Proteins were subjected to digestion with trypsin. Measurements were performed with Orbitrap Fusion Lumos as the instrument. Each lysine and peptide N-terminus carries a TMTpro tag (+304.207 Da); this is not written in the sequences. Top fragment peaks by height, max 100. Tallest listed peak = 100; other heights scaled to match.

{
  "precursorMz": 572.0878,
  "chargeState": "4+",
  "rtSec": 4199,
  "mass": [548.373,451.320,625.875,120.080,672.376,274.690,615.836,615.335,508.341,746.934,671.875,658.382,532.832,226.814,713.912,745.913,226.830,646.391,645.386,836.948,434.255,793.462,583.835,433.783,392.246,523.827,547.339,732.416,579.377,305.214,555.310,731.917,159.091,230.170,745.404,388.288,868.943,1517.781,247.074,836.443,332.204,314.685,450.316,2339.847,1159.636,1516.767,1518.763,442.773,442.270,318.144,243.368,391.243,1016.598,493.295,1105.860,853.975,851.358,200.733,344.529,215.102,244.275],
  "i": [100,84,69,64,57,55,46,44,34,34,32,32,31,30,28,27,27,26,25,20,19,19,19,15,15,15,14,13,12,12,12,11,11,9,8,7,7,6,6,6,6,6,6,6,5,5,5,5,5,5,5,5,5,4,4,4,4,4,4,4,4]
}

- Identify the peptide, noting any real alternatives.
  EKPTWLEVDAGK (prob. 99%)

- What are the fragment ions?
  m/z 451.320: y1
m/z 508.341: y2
m/z 579.377: y3
m/z 793.462: y5
m/z 434.255: b1
m/z 433.783: b2 2+
m/z 532.832: b4 2+
m/z 625.875: b5 2+
m/z 746.934: b7 2+
m/z 853.975: b9 2+
m/z 523.827: b4-H2O 2+
m/z 159.091: imm(W)
m/z 305.214: tag ion

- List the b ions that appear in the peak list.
  b1, b2, b4, b5, b7 and b9.

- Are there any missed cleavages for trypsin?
  None.

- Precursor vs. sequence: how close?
  The computed m/z is 572.0885; the error is therefore -1.2 ppm.